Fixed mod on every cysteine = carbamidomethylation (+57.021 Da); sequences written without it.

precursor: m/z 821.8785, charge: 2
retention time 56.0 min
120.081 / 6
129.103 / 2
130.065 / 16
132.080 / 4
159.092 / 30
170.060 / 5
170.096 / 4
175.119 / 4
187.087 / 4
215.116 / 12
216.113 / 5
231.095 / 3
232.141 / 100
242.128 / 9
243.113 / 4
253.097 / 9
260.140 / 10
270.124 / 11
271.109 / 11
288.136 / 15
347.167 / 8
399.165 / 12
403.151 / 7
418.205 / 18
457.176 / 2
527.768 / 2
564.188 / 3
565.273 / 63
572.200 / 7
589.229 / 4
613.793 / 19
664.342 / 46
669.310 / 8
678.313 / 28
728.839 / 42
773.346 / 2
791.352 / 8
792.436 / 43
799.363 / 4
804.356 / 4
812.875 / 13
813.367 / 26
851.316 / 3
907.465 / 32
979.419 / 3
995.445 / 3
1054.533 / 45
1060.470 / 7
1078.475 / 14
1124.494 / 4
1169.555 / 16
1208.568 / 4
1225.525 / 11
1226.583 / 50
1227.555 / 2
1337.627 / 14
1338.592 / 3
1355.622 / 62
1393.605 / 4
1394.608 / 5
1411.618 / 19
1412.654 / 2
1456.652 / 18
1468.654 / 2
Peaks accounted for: 120.08 is imm F; 159.09 is imm W; 175.12 is y1; 215.12 is y2-NH3; 231.10 is TE internal; 232.14 is y2; 260.14 is a2; 270.12 is b2-H2O; 288.14 is b2; 347.17 is y3; 399.17 is b3-H2O; 418.21 is y4; 527.77 is y9++; 565.27 is y5; 589.23 is b5; 613.79 is y11++; 664.34 is y6; 669.31 is y12-H2O++; 678.31 is y12++; 728.84 is y13++; 792.44 is y7; 812.88 is precursor-H2O++; 813.37 is precursor-NH3++; 851.32 is b7; 907.47 is y8; 979.42 is b8; 1054.53 is y9; 1060.47 is b9-H2O; 1078.48 is b9; 1169.56 is y10; 1208.57 is y11-H2O; 1226.58 is y11; 1337.63 is y12-H2O; 1338.59 is y12-NH3; 1355.62 is y12; 1393.61 is b12-H2O; 1394.61 is b12-NH3; 1411.62 is b12; 1456.65 is y13; 1468.65 is b13
Peptide call: WTEGDFDKVFADGR (0.99)
PTMs: none
Formula: C74H103N19O24
Calculated monoisotopic mass: 1641.7423 Da
Share of listed intensity explained: 86%
Cleavages seen: 13 of 13
Protein: Scytalone dehydratase-like domain-containing protein (SMACR_02101, A0A8S8ZLP5)
Location: 154-167
Precursor neutral mass: 1641.742 Da
Order not fixed by the main ion series: none

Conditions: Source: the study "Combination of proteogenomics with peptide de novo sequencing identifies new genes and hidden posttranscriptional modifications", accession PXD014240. The material is from Sordaria macrospora. Experimental condition: strain: R19027 (wild type); genotype: wild type; genome: PRJNA391581; material: mycelium; time: 7 days; medium: BMM liquid medium; method: trypsin digestion, pH 8. Digestion: trypsin.